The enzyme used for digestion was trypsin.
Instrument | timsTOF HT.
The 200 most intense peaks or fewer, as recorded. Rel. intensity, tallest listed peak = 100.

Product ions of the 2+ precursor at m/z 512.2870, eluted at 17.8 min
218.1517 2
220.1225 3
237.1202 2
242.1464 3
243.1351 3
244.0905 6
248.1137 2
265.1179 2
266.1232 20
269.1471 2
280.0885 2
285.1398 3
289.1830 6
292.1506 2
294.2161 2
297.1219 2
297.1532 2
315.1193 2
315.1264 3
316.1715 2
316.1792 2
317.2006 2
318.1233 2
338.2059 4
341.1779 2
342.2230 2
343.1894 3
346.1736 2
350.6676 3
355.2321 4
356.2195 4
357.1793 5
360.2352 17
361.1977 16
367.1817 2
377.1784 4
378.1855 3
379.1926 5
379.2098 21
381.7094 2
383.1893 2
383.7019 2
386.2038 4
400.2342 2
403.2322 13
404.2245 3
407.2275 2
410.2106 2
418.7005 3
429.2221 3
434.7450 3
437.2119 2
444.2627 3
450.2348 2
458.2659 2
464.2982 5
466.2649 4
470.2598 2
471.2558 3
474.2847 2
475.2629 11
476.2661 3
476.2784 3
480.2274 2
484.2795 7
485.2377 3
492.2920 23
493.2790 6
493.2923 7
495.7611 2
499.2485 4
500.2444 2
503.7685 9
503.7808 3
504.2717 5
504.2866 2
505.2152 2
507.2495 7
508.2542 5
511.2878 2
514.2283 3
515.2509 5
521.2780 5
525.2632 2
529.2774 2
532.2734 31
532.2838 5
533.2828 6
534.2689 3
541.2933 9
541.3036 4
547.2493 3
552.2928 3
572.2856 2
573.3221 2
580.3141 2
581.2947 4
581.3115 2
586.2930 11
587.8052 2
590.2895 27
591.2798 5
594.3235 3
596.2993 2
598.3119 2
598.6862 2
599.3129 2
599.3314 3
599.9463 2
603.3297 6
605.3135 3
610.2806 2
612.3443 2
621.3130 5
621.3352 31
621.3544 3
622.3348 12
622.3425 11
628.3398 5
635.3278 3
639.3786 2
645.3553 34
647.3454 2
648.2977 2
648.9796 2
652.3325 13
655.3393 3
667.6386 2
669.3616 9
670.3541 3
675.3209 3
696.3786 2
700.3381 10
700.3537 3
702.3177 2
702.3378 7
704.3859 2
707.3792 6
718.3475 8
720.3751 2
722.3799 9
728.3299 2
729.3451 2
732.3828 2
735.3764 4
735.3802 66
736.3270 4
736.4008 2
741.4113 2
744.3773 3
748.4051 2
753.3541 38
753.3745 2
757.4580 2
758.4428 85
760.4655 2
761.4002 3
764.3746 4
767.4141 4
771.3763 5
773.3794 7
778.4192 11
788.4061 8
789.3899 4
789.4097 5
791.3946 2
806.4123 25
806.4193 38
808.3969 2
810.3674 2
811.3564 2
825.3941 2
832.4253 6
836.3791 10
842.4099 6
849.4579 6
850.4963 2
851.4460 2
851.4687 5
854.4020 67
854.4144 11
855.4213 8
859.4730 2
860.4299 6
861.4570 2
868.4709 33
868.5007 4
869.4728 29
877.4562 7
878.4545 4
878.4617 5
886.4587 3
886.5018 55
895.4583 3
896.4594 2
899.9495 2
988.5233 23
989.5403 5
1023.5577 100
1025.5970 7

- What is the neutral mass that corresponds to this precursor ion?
  1022.559 Da; that is (m/z − 1.00728) times 2.

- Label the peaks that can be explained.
  y2: 218.1517
internal-IQ(deam): 243.1351
b2-H2O: 248.1137
b2: 266.1232
y3: 289.1830
internal-QII: 355.2321
internal-IIQ(deam): 356.2195
internal-IQ(deam)N: 357.1793
b3-H2O: 361.1977
b3: 379.2098
y4-NH3: 386.2038
y4: 403.2322
a4: 464.2982
internal-IIQ(deam)N: 470.2598
b4-H2O: 474.2847
b4-NH3: 475.2629
b4-NH3 13C: 476.2661
internal-QIIQ(deam): 484.2795
b4: 492.2920
b4 13C: 493.2923
parent-NH3++: 503.7685
parent-NH3++ 13C: 504.2717
y5-NH3: 515.2509
y5: 532.2734
b5-H2O: 603.3297
b5: 621.3352
b5 13C: 622.3348
b5 13C: 622.3425
y6-NH3: 628.3398
y6: 645.3553
b6-NH3: 718.3475
b6: 735.3802
y7-NH3: 741.4113
y7: 758.4428
a7: 778.4192
b7-H2O: 788.4061
b7-NH3: 789.3899
b7-H2O 13C: 789.4097
b7: 806.4123
a8: 849.4579
b8-NH3: 860.4299
b8: 877.4562
b8 13C: 878.4545
b8 13C: 878.4617
y8: 886.5018
parent: 1023.5577

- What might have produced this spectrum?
  HQIIQ(deam)NAAK (99%)

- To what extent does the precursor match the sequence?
  The calculated m/z is 512.2827, so the error is +8.3 ppm.

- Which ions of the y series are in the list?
  y2, y3, y4, y5, y6, y7 and y8.